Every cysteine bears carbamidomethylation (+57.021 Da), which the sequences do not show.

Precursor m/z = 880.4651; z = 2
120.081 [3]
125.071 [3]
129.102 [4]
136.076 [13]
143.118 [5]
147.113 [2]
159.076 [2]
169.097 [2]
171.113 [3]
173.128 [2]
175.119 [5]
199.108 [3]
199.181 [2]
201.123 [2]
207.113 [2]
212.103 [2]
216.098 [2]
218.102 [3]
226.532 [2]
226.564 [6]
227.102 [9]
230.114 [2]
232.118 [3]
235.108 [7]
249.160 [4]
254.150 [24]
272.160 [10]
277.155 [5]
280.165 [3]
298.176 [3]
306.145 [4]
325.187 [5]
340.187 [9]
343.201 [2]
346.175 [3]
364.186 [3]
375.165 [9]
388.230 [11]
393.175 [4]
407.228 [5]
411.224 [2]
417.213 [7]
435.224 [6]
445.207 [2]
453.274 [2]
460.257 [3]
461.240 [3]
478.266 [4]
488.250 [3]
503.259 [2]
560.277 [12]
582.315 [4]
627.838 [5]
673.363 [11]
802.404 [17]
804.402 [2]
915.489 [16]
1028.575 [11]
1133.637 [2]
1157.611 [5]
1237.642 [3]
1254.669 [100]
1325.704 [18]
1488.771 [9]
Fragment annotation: {"136.076": "immonium Y", "143.118": "int. IG-28", "159.076": "b2", "169.097": "int. AP", "171.113": "int. IG", "173.128": "int. SI-28", "175.119": "y1", "199.108": "int. PE-28", "201.123": "int. SI", "207.113": "int. YA-28", "227.102": "int. PE", "235.108": "int. YA", "249.160": "int. IY-28", "254.150": "b3-18", "272.160": "b3", "277.155": "int. IY", "340.187": "int. PEL", "346.175": "int. SIY-18", "364.186": "int. SIY", "388.230": "y3", "407.228": "a4", "411.224": "int. APEL", "417.213": "b4-18", "435.224": "b4", "453.274": "int. PELI", "488.250": "b5-18", "503.259": "y4", "560.277": "y5", "582.315": "int. PELIE", "627.838": "y11(2+)", "673.363": "y6", "802.404": "y7", "915.489": "y8", "1028.575": "y9", "1157.611": "y10", "1237.642": "y11-17", "1254.669": "y11", "1325.704": "y12", "1488.771": "y13"}
Candidates, best first:
  ASIYAPELIEIGDNVR 99%
Elemental formula: C78H126N20O26 | Precursor error: +0.2 ppm | Cleavages seen: 13 of 15 | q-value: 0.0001 | Protein match: Chloramphenicol acetyltransferase (Ferpe_1105, H9UCG6) | Location: 31-46 | Organism: Fervidobacterium pennivorans

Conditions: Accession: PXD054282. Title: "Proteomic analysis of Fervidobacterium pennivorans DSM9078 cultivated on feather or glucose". organism=Fervidobacterium pennivorans DSM 9078. Sample conditions: strain: DSM 9078; genome: CP003260. The peptides come from proteins digested with trypsin. Instrument used: Orbitrap Exploris 480.